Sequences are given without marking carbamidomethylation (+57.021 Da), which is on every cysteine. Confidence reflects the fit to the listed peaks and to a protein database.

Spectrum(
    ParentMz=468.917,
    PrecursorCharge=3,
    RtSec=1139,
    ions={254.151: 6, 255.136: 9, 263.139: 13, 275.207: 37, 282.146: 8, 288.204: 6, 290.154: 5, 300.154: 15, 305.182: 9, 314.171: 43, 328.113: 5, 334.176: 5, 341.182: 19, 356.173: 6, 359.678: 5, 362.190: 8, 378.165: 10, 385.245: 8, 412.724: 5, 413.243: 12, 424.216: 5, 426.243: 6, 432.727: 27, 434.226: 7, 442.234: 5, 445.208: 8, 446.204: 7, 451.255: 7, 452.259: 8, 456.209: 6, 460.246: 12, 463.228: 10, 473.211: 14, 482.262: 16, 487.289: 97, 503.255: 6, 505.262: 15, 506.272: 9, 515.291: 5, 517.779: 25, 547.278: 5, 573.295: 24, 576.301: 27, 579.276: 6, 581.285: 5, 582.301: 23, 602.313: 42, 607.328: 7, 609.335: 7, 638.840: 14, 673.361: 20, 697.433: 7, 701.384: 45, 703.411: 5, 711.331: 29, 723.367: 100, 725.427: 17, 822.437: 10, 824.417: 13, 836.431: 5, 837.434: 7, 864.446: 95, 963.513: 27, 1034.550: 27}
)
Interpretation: GALEAVYVDPDKK
ID confidence: 0.99
Chemical formula: C63H101N15O21
Protein: MJ0042 family finger-like domain protein (MXAN_5723, Q1D0G2)
Neutral mass: 1403.729 Da
Residues whose order the peaks leave open: G1-A2, P10-D11
Peaks accounted for: y4 (487.289); y7 (864.446); y6 (701.384); internal ALE (314.171); y5 (602.313); y2 (275.207); y9 (1034.550); y8 (963.513); y7++ (432.727); y9++ (517.779); y10-H2O++ (573.295); y10++ (582.301); internal PDK (341.182); y8++ (482.262); internal EAV (300.154); y11++ (638.840); internal VY (263.139); internal LEAV (413.243); internal YVD (378.165); internal EAV-H2O (282.146); internal DPDK (456.209); b5-H2O (424.216); internal AVY (334.176); internal DPD (328.113); b5 (442.234)

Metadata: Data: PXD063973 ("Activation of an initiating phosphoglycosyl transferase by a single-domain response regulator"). The sample derives from Myxococcus xanthus DK 1622. Experimental condition: strain: DK1622 background; material: cells. Proteins were proteolysed with trypsin. Fragmentation was carried out by HCD, with Orbitrap Exploris 480 as the instrument.